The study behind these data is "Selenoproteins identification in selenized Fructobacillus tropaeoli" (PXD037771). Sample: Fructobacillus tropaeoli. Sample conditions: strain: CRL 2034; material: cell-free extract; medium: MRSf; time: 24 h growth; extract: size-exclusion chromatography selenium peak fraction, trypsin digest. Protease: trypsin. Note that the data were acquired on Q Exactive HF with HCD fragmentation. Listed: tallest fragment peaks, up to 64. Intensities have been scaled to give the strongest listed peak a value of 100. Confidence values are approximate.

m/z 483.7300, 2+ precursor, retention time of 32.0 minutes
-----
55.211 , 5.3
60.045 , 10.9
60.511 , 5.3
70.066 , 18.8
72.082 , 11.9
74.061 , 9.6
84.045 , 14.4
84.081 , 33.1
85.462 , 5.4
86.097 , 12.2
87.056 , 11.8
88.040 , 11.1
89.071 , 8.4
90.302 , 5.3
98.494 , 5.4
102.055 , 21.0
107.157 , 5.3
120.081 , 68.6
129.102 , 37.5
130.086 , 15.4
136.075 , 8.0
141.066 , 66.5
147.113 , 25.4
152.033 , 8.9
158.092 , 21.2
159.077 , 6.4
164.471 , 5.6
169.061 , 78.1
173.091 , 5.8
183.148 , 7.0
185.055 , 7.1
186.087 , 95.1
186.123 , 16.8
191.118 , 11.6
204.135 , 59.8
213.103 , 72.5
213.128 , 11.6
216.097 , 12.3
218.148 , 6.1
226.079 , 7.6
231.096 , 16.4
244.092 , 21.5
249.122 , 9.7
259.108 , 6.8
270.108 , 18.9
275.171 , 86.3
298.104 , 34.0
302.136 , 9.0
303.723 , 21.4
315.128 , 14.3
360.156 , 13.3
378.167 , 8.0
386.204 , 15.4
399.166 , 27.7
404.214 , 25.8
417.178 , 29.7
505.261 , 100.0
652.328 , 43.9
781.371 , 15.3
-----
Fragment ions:
147.113 → y1
204.135 → y2
275.171 → y3
404.214 → y4
505.261 → y5
652.328 → y6
781.371 → y7
186.087 → b2
315.128 → b3
129.102 → y1-H2O
130.086 → y1-NH3
186.123 → y2-H2O
386.204 → y4-H2O
169.061 → b2-NH3
298.104 → b3-NH3
158.092 → a2
216.097 → internal-NE-CO
231.096 → internal-TE
244.092 → internal-NE
249.122 → internal-FT
302.136 → internal-TEA
360.156 → internal-EFT-H2O
378.167 → internal-EFT
74.061 → imm. T
84.045 → imm. E-H2O
84.081 → imm. K-NH3
87.056 → imm. N
102.055 → imm. E
120.081 → imm. F
Best candidate: ANEFTEAGK [almost certain]
Modifications: none | Molecular formula: C41H63N11O16 | Error: +0.0 ppm | Cleavages seen: 7 of 8 | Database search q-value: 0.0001 | Source protein: Late embryogenesis abundant protein (FTRO_0012200, A0A3F3GWU1) | Position in protein: 34-42 | Taxon: Fructobacillus tropaeoli